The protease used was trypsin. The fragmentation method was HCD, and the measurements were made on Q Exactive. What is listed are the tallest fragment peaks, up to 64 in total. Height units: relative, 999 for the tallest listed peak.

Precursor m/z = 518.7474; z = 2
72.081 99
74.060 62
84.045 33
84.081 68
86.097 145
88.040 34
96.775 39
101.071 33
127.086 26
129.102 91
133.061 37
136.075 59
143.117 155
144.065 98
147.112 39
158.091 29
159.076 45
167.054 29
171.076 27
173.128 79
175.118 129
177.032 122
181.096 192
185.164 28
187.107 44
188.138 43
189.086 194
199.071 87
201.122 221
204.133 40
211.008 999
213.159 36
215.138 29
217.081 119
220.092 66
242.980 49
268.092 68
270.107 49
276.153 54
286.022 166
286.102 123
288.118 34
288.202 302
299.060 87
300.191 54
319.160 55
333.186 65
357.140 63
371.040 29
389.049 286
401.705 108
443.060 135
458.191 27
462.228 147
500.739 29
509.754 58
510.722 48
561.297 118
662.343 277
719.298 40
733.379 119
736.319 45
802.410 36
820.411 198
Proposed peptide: DTSATVEASR
Match probability: 0.99
Mass error: -2.9 ppm
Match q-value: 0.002
Cleavage: one end was not made by the enzyme
Annotated peaks:
  72.081 Imm-V
  74.060 Imm-T
  84.045 Imm-E-H2O
  88.040 a1
  158.091 y1-NH3
  175.118 y1
  189.086 a2
  199.071 b2-H2O
  217.081 b2
  270.107 EAS-H2O internal
  286.102 b3-H2O
  288.118 EAS internal
  333.186 y3
  357.140 b4-H2O
  401.705 y8-H2O^2+
  458.191 b5-H2O
  462.228 y4
  561.297 y5
  662.343 y6
  733.379 y7
  820.411 y8